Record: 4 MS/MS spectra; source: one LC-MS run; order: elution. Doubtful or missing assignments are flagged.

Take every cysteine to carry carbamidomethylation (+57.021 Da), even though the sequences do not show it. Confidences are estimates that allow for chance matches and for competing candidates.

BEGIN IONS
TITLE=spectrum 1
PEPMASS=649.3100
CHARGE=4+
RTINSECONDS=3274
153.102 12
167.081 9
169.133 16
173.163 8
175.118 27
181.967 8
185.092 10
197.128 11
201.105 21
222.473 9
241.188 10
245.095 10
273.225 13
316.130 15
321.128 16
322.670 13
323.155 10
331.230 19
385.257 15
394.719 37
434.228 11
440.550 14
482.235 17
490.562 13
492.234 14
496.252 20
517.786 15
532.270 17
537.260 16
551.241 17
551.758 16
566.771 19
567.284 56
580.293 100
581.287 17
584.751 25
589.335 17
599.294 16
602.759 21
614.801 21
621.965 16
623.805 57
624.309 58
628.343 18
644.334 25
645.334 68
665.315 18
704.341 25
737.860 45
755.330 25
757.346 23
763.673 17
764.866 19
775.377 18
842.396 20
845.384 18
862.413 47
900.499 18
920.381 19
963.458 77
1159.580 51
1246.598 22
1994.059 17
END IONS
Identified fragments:
175.118	y1
496.252	y4
567.284	y5
704.341	y6
775.377	y7
862.413	y8
963.458	y9
482.235	y9^2+
1159.580	y11
580.293	y11^2+
1246.598	y12
623.805	y12^2+
737.860	y14^2+
492.234	y14^3+
845.384	y8-NH3
614.801	y12-H2O^2+
755.330	b6-NH3
551.758	b9-NH3^2+
665.315	b11-H2O^2+
757.346	b13-H2O^2+
167.081	int SP-H2O
169.133	int PV-CO
185.092	int SP
197.128	int PV
316.130	int PMS
624.309	y12^2+ M+1
ID: QSHKYQAEFPMSPVTSAHAGTYR at M+1 (0.50); or Q(deam)SHKYQAEFPMSPVTSAHAGTYR (0.20); or QSHKYQ(deam)AEFPMSPVTSAHAGTYR (0.15)

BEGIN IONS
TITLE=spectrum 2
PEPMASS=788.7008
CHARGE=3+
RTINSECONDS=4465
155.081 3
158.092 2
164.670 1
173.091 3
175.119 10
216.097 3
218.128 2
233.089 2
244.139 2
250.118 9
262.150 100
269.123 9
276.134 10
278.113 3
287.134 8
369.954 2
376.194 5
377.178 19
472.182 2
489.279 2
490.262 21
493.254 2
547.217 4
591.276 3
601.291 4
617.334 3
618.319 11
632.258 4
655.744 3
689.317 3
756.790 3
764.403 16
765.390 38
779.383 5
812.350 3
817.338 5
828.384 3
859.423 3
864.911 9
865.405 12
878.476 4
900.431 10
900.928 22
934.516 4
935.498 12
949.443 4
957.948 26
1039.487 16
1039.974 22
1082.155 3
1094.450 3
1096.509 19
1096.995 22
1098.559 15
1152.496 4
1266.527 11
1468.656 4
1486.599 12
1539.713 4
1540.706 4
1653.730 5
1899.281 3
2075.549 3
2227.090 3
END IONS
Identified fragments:
175.119	y1
262.150	y2
377.178	y3
490.262	y4
618.319	y5
765.390	y6
878.476	y7
935.498	y8
1098.559	y9
779.383	y13^2+
865.405	y15^2+
900.928	y16^2+
957.948	y17^2+
1039.487	y18^2+
1096.509	y19^2+
173.091	b2
287.134	b3
1266.527	b12
1486.599	b14
158.092	y1-NH3
244.139	y2-H2O
601.291	y5-NH3
828.384	y14-NH3^2+
949.443	y17-NH3^2+
155.081	b2-H2O
269.123	b3-H2O
547.217	b5-NH3
216.097	int TN
250.118	int NY-CO
276.134	int FQ
278.113	int NY
ID: ATNYNAGDRSTDYGIFQIN(deam)SR (0.99)
Elemental formula: C100H150N30O37
Backbone bonds with an ion: 15 of 20

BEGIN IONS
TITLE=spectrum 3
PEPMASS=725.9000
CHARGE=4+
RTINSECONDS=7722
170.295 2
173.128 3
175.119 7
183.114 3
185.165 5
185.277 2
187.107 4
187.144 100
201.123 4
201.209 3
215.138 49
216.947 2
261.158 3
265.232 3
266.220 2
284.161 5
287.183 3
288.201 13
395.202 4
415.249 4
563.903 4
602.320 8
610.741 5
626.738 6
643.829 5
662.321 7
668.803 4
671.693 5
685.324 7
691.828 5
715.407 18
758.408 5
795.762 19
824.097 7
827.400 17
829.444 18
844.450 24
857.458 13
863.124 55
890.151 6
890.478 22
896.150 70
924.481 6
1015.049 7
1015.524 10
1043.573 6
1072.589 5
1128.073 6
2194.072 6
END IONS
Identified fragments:
175.119	y1
288.201	y2
602.320	y5
715.407	y6
844.450	y7
1015.049	y17^2+
795.762	y20^3+
829.444	y21^3+
863.124	y22^3+
896.150	y23^3+
215.138	b2
415.249	b4
1072.589	b10
1128.073	y19-NH3^2+
187.144	a2
173.128	int VT-CO
183.114	int VT-H2O
201.123	int VT
ID: TIVTTLQDSIRKVTEENKELANELR (0.90)
Elemental formula: C123H214N36O44
Backbone bonds with an ion: 11 of 24

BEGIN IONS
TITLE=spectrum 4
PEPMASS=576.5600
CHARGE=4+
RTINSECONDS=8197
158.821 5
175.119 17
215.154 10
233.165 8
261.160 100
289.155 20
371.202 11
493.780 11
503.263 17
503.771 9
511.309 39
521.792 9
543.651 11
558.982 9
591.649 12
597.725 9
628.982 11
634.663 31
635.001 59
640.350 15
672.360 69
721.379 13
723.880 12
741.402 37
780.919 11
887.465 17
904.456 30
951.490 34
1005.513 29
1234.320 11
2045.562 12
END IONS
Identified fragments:
175.119	y1
511.309	y4
640.350	y5
741.402	y6
371.202	y6^2+
904.456	y7
1005.513	y8
503.263	y8^2+
723.880	y12^2+
591.649	y15^3+
951.490	y16^2+
634.663	y16^3+
672.360	y17^3+
721.379	y18^3+
289.155	b2
261.160	a2
635.001	y16^3+ M+1
ID: (ac)-VFLENVIRDAVTYTEHAKR (0.99)
Elemental formula: C103H163N29O31
Backbone bonds with an ion: 11 of 18

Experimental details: Species: Homo sapiens. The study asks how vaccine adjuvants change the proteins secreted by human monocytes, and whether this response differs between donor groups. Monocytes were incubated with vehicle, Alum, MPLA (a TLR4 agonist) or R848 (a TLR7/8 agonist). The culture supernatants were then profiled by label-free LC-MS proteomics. Conditions of this sample: material: monocyte culture supernatant (secretome); method: SDS-PAGE in-gel digest, nanoLC-MS/MS Q Exactive HCD, label-free. Protein cleavage by trypsin. The method of fragmentation was HCD.